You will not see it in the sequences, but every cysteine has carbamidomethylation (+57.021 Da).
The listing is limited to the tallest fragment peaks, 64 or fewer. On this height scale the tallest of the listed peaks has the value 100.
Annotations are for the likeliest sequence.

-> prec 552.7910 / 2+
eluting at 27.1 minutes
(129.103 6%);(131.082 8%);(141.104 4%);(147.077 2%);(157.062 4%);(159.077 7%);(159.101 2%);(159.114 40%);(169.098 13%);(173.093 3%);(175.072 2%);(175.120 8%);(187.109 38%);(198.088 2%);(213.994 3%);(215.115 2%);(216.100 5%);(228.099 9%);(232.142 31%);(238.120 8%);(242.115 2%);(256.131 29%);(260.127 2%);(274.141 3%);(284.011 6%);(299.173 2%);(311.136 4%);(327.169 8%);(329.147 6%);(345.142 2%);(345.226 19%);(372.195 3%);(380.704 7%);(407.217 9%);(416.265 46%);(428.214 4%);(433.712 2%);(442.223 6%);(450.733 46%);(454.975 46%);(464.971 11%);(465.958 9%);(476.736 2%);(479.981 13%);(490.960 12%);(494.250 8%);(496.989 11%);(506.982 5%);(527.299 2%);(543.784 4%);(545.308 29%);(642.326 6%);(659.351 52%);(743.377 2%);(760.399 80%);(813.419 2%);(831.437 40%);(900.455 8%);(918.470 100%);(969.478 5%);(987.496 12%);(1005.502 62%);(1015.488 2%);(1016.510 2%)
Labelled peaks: [(175.120, "y1 +R"), (232.142, "y2 +G"), (345.226, "y3 +L"), (416.265, "y4 +A"), (545.308, "y5 +E"), (659.351, "y6 +N"), (760.399, "y7 +T"), (380.704, "y7++"), (831.437, "y8 +A"), (918.470, "y9 +S"), (1005.502, "y10 +S"), (187.109, "b2 +VS"), (274.141, "b3 +S"), (215.115, "y2-NH3"), (527.299, "y5-H2O"), (642.326, "y6-NH3"), (743.377, "y7-NH3"), (813.419, "y8-H2O"), (407.217, "y8-H2O++"), (900.455, "y9-H2O"), (450.733, "y9-H2O++"), (987.496, "y10-H2O"), (494.250, "y10-H2O++"), (169.098, "b2-H2O"), (256.131, "b3-H2O"), (327.169, "b4-H2O"), (428.214, "b5-H2O"), (159.114, "a2"), (543.784, "precursor-H2O++"), (131.082, "internal SA-CO"), (147.077, "internal SS-CO"), (157.062, "internal SS-H2O"), (159.077, "internal SA"), (173.093, "internal AT"), (175.072, "internal SS"), (198.088, "internal TN-H2O"), (216.100, "internal TN"), (242.115, "internal SAT-H2O"), (260.127, "internal SAT"), (345.142, "internal TNE")]
Putative IDs:
* VSSATNEALGR, probability 99%
PTMs: none; Error: +9.4 ppm; Bonds covered: 10 of 10; Protein's organism: Homo sapiens; Stretches of unproven order: none

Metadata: This sample is of Homo sapiens origin. Protease: trypsin. Frag. method: HCD.